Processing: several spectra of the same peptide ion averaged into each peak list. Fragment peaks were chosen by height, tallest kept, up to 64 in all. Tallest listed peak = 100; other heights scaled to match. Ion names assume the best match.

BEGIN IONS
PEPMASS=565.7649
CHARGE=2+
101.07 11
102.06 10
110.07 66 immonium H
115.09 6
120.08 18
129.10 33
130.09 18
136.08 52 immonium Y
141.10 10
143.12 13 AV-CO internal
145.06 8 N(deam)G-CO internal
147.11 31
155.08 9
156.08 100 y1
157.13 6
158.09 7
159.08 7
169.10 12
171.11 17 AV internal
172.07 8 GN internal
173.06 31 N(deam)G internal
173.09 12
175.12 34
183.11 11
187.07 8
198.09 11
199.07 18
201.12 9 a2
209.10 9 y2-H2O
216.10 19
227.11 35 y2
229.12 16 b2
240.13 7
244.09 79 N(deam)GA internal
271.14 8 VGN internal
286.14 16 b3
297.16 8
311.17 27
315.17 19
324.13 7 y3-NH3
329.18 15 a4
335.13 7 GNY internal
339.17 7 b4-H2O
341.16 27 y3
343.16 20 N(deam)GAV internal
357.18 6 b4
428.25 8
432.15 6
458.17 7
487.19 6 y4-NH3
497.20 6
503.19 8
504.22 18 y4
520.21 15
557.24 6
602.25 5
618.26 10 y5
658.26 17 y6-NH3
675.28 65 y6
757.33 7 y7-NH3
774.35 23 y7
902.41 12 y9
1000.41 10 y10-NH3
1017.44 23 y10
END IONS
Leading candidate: IN(deam)GAVGNYNAH
Conf.: 99%
Alternatives: none
PTMs: deamidation on N2
Elemental formula: C48H71N15O17
Calculated monoisotopic mass: 1129.5152 Da
Explained intensity: 65%
Backbone bonds with an ion: 10 of 10
Source protein: Adenylosuccinate lyase (purB, P0AB89)
Stretches of unproven order: none

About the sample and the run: This sample is of Escherichia coli origin. MS/MS fragmentation: HCD.